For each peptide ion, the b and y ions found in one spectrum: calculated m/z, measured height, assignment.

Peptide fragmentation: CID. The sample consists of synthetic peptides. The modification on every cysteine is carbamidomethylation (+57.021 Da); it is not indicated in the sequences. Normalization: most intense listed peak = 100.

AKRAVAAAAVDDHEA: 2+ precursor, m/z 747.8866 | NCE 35
356.156 13 y3
356.240 13 b3
370.232 3 b8++
414.180 2 y8++
427.278 2 b4
455.285 2 b10++
471.183 4 y4
485.217 1 y10++
526.346 5 b5
534.751 2 y11++
570.270 5 y12++
570.312 5 b12++
586.210 7 y5
597.383 6 b6
638.841 28 b13++
648.321 6 y13++
668.420 7 b7
685.279 9 y6
703.363 100 b14++
712.368 20 y14++
739.457 17 b8
756.316 3 y7
810.494 5 b9
827.353 2 y8
898.390 1 y9
909.563 9 b10
969.427 4 y10
1024.590 18 b11
1068.496 2 y11
1139.533 21 y12
1139.617 21 b12

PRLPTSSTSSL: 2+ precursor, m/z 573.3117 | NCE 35
219.134 42 y2
254.161 36 b2
283.176 1 b5++
306.166 16 y3
326.692 5 b6++
367.245 34 b3
370.208 4 b7++
407.214 15 y4
420.732 15 b8++
464.248 32 b9++
464.298 32 b4
494.246 32 y5
507.764 100 b10++
565.346 39 b5
581.278 3 y6
652.378 38 b6
682.325 3 y7
739.410 44 b7
779.378 33 y8
840.457 67 b8
892.462 29 y9
927.489 71 b9
1014.521 19 b10
1048.563 2 y10

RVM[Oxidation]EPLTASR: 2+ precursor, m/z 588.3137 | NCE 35
175.119 9 y1
262.151 23 y2
274.164 1 y5++
315.157 1 b5++
333.188 5 y3
387.211 4 y7++
403.212 4 b3
422.223 5 b7++
434.236 4 y4
501.258 1 b9++
510.263 9 y9++
532.255 43 b4
547.320 100 y5
629.308 1 b5
644.373 72 y6
742.392 20 b6
773.415 6 y7
843.439 16 b7
914.476 18 b8
920.451 4 y8
1001.508 23 b9
1019.519 18 y9

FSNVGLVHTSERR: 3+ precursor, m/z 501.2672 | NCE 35
166.114 2 y2++
175.119 2 y1
235.108 14 b2
274.151 1 y4++
324.675 1 y5++
331.220 6 y2
349.151 9 b3
393.204 6 y6++
427.730 1 b8++
442.738 7 y7++
448.219 15 b4
460.263 1 y3
478.253 2 b9++
499.281 1 y8++
521.769 1 b10++
527.791 100 y9++
547.295 1 y4
577.325 27 y10++
586.291 1 b11++
618.325 2 b6
634.347 100 y11++
648.342 1 y5
664.341 2 b12++
677.863 79 y12++
717.393 1 b7
785.401 1 y6
854.452 1 b8
884.470 1 y7
955.500 1 b9
1042.532 1 b10
1153.644 1 y10
1171.574 1 b11

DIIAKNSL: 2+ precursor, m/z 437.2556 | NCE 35
132.102 2 y1
219.134 2 y2
229.118 48 b2
231.140 1 y4++
271.171 1 b5++
323.200 15 y6++
328.192 1 b6++
333.177 1 y3
342.202 22 b3
371.708 6 b7++
379.742 5 y7++
413.239 7 b4
461.272 8 y4
532.309 47 y5
541.334 2 b5
645.393 100 y6
655.377 1 b6
742.409 5 b7
758.477 1 y7

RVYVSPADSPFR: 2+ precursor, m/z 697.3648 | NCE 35
256.177 1 b2
322.187 1 y2
346.672 1 y6++
351.700 1 b6++
387.219 1 b7++
395.198 1 y7++
419.240 2 y3
438.714 1 y8++
444.732 1 b8++
488.248 3 y9++
506.272 100 y4
518.309 2 b4
605.341 3 b5
610.309 1 b11++
619.314 1 y11++
621.299 1 y5
692.336 1 y6
702.393 1 b6
773.430 2 b7
789.389 3 y7
876.421 3 y8
888.457 90 b8
975.489 7 y9
1072.542 1 b10
1138.553 3 y10
1219.611 2 b11
1237.621 4 y11

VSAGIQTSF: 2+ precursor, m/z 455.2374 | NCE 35
166.086 50 y1
187.108 3 b2
253.118 14 y2
258.145 2 b3
315.166 6 b4
354.166 31 y3
428.250 97 b5
482.225 100 y4
556.309 30 b6
595.309 2 y5
652.330 3 y6
657.357 8 b7
723.367 3 y7
744.389 40 b8
810.399 2 y8

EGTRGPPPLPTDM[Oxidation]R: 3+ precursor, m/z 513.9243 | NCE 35
175.119 1 y1
187.071 1 b2
219.094 1 y3++
251.124 1 b5++
269.618 1 y4++
299.651 1 b6++
318.145 88 y5++
322.154 8 y2
348.177 4 b7++
396.704 18 b8++
423.213 1 y7++
437.181 3 y3
444.220 29 b4
453.246 62 b9++
471.739 5 y8++
501.772 56 b10++
520.266 1 y9++
538.229 4 y4
552.296 1 b11++
598.294 1 b6
609.809 7 b12++
635.282 100 y5
677.351 1 y12++
683.327 1 b13++
695.347 1 b7
705.862 1 y13++
748.366 3 y6
845.419 6 y7
905.484 23 b9

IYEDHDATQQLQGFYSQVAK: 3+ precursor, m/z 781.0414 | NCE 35
218.150 1 y2
277.155 2 b2
317.218 5 y3
329.645 1 b5++
348.190 1 y6++
387.159 1 b6++
406.197 2 b3
421.724 2 y7++
422.677 3 b7++
445.277 14 y4
450.235 2 y8++
473.201 1 b8++
514.264 7 y9++
521.224 2 b4
532.309 31 y5
537.230 6 b9++
570.806 7 y10++
601.260 49 b10++
634.835 8 y11++
657.802 67 b11++
658.283 67 b5
695.372 47 y6
721.831 89 b12++
749.388 7 y13++
750.342 33 b13++
823.876 19 b14++
842.420 28 y15++
842.441 28 y7
844.347 10 b7
899.462 100 y8
905.408 26 b15++
910.950 6 y16++
945.395 9 b8
948.924 29 b16++
968.463 4 y17++
1012.953 8 b17++
1027.521 55 y9
1073.453 17 b9
1098.006 16 b19++
1114.516 5 y19++
1140.605 10 y10
1201.512 10 b10
1268.663 3 y11
1314.596 6 b11
1442.655 1 b12
1499.676 1 b13
1646.745 1 b14

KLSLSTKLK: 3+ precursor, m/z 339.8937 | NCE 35
147.113 7 y1
165.113 1 b3++
194.650 2 y3++
221.655 1 b4++
242.186 11 b2
245.173 8 y4++
260.197 8 y2
265.171 2 b5++
288.689 18 y5++
315.695 1 b6++
345.231 3 y6++
379.742 6 b7++
388.747 46 y7++
436.284 36 b8++
442.302 17 b4
445.289 100 y8++
489.340 25 y4
529.334 1 b5
576.372 21 y5
630.382 2 b6
689.456 6 y6
758.477 1 b7
776.488 1 y7

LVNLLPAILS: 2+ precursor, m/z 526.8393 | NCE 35
213.160 4 b2
219.134 10 y2
327.203 3 b3
332.218 3 y3
403.255 5 y4
440.287 16 b4
500.308 100 y5
553.371 97 b5
613.392 15 y6
650.424 2 b6
721.461 6 b7
726.476 2 y7
834.545 35 b8
840.519 3 y8
939.587 1 y9
947.629 9 b9

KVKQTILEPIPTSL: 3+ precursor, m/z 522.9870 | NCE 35
219.134 8 y2
228.171 1 b2
293.190 1 b5++
320.182 1 y3
349.732 1 b6++
356.266 1 b3
406.274 1 b7++
417.234 12 y4
470.795 3 b8++
484.324 1 b4
519.321 1 b9++
530.318 1 y5
575.863 55 b10++
585.372 1 b5
624.390 1 b11++
627.371 1 y6
670.395 1 y12++
674.914 31 b12++
698.456 1 b6
718.430 100 b13++
756.414 1 y7
811.540 1 b7
869.498 1 y8
940.583 1 b8
1037.635 1 b9
1150.719 1 b10

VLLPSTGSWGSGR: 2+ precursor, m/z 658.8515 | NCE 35
213.160 13 b2
232.140 1 y2
319.172 1 y3
326.244 15 b3
376.194 3 y4
404.191 1 y8++
423.297 1 b4
496.233 89 y10++
510.329 2 b5
552.775 64 y11++
562.273 3 y5
609.317 1 y12++
611.376 4 b6
649.305 3 y6
668.398 1 b7
706.327 7 y7
755.430 1 b8
807.374 3 y8
894.406 3 y9
941.509 2 b9
991.459 100 y10
998.531 1 b10
1085.563 1 b11
1104.543 10 y11
1142.584 1 b12
1217.627 1 y12